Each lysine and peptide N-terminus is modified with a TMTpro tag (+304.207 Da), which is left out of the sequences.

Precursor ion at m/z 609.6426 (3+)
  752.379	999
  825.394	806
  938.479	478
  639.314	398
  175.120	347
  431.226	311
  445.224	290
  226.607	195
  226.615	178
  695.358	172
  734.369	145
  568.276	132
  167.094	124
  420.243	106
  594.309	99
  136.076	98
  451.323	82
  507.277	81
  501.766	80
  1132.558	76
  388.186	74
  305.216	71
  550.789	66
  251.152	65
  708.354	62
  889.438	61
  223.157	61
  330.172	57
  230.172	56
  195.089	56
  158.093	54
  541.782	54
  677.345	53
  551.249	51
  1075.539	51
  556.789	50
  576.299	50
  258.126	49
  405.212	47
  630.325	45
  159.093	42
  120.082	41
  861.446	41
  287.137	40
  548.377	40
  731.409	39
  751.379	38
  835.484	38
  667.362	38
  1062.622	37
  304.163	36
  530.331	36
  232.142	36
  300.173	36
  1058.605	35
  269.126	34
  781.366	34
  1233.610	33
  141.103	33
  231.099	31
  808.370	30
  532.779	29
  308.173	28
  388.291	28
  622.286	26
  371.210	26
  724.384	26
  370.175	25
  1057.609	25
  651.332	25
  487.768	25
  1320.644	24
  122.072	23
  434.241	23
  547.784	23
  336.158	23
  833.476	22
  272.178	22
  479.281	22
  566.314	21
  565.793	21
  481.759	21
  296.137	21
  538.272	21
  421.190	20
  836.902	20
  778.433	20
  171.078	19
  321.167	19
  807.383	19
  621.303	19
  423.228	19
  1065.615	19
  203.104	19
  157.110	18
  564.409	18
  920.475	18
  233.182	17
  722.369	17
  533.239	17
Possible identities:
#1 DSSTGHLWAYTER	0.99
Formula: C74[13C]7H120N20[15N]2O26
Precursor mass error: +7.7 ppm
Explained intensity: 74%
Cleavages seen: 12 of 12
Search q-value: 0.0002
Protein match: Vacuolar protein sorting-associated protein 18 homolog (Vps18, Q8R307)
Organism: Mus musculus
Observed mass: 1825.906 Da
Order not fixed by the main ion series: none
Annotation: 136.076 imm(Y), 157.110 y1-H2O, 158.093 y1-NH3, 159.093 imm(W), 167.094 internal GH-CO, 175.120 y1, 195.089 internal GH, 203.104 internal TE-CO, 223.157 internal HL-CO, 231.099 internal TE, 251.152 internal HL, 258.126 internal WA, 272.178 internal LW-CO, 287.137 y2-NH3, 296.137 internal TGH, 300.173 internal LW, 304.163 y2, 305.216 cleaved tag, 308.173 internal GHL, 336.158 internal AYT, 371.210 internal LWA, 388.186 y3-NH3, 405.212 y3, 420.243 b1, 421.190 internal WAY, 445.224 b6(2+), 479.281 a2, 501.766 b7(2+), 507.277 b2, 538.272 y8(2+), 551.249 y4-NH3, 566.314 a3, 568.276 y4, 576.299 b3-H2O, 594.309 b3, 621.303 y5-H2O, 622.286 y5-NH3, 630.325 b9(2+), 639.314 y5, 667.362 a4, 677.345 b4-H2O, 695.358 b4, 724.384 a5, 734.369 b5-H2O, 752.379 b5, 807.383 y6-H2O, 808.370 y6-NH3, 825.394 y6, 861.446 a6, 889.438 b6, 920.475 y7-H2O, 938.479 y7, 1075.539 y8, 1132.558 y9, 1233.610 y10, 1320.644 y11

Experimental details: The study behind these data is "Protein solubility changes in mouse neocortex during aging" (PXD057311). This sample is of Mus musculus origin. Conditions of this sample: run type: fraction series; material: neocortex; fraction: basic pH fraction 64. Digested with trypsin. The peptide ions were fragmented by HCD; the mass spectrometer was Orbitrap Exploris 480.